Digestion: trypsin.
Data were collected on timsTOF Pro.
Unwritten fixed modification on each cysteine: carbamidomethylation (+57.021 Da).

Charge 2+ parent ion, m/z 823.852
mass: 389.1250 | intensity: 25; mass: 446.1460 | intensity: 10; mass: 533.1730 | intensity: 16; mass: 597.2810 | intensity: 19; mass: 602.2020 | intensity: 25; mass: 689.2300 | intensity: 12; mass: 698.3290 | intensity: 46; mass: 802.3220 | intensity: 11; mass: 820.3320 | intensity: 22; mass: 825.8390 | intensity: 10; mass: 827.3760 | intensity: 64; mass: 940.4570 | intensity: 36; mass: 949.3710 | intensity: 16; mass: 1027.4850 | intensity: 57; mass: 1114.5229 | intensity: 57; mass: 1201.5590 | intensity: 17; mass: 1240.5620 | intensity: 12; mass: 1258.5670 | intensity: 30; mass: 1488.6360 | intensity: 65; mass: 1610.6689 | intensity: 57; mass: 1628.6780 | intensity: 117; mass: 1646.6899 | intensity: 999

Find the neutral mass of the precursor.
Applying (m/z − 1.00728) × 2 yields 1645.689 Da.

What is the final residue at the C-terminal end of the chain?
Lysine (K).

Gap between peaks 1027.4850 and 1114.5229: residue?
The residue matching the gap of 87.0379 is serine (S), residue mass 87.0320.

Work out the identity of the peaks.
y5 597.2810
y6 698.3290
y7 827.3760
y8 940.4570
y9 1027.4850
y10 1114.5229
y11 1201.5590
y12 1258.5670
y14 1488.6360
b4 389.1250
b5 446.1460
b6 533.1730
b9 820.3320
b10 949.3710
y12-H2O 1240.5620
b7-H2O 602.2020
b8-H2O 689.2300
b9-H2O 802.3220
p 1646.6899

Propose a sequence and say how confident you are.
SADN[+0.9840]GSSSLETDFTSK (95%)

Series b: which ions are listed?
b4, b5, b6, b9 and b10.

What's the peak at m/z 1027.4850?
m/z 1027.4850 is labelled y9, which refers to the last 9 residues (SLETDFTSK), charge 1+.